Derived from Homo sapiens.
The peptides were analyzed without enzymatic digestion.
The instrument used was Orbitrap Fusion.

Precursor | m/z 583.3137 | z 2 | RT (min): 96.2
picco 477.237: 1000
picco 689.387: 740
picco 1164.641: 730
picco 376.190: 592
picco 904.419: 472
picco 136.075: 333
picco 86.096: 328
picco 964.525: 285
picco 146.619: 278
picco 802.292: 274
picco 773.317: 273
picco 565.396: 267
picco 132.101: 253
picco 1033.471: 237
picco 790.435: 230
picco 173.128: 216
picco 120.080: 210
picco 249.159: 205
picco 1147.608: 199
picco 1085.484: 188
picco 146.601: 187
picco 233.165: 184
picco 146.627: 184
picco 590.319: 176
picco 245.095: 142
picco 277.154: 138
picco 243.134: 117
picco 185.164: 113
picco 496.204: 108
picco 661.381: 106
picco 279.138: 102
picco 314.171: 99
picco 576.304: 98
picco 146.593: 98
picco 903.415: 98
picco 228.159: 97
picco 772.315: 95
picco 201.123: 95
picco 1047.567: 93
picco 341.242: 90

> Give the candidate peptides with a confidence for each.
YLAELVTPM[+15.9949]L (0.99)

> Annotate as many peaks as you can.
immonium L/I 86.096
y1 132.101
immonium Y 136.075
int VT-CO 173.128
int VT 201.123
int EL 243.134
int PM[+15.9949] 245.095
a2 249.159
b2 277.154
y2 279.138
int LAE 314.171
y3 376.190
b4 477.237
y5 576.304
b5 590.319
b6 689.387
b7 790.435

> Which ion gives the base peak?
It is b4 at m/z 477.237: the first 4 residues (YLAE), charge 1+.